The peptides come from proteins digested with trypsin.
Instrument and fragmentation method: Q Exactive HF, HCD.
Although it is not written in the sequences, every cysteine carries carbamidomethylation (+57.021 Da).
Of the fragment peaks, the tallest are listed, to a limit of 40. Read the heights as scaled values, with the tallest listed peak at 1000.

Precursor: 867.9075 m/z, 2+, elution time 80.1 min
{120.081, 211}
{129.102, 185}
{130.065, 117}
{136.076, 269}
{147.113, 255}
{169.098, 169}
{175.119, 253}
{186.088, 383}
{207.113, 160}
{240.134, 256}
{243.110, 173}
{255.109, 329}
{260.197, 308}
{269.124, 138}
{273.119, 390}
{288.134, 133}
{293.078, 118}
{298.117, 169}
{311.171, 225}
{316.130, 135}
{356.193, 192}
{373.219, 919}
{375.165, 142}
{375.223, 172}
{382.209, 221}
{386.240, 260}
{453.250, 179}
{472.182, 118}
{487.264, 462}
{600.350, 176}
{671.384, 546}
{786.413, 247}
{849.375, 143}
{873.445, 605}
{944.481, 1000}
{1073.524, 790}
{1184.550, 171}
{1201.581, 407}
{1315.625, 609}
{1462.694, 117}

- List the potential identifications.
  ANSFNQEASDALNPTR
P(correct): 0.99
Runners-up: n/a

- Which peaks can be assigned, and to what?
  Imm-F 120.081
y1 175.119
b2 186.088
int(NQ) 243.110
b3-H2O 255.109
b3 273.119
y3-NH3 356.193
y3 373.219
y4 487.264
y5 600.350
y6 671.384
y7 786.413
y8 873.445
y9 944.481
y10 1073.524
y11-NH3 1184.550
y11 1201.581
y12 1315.625
y13 1462.694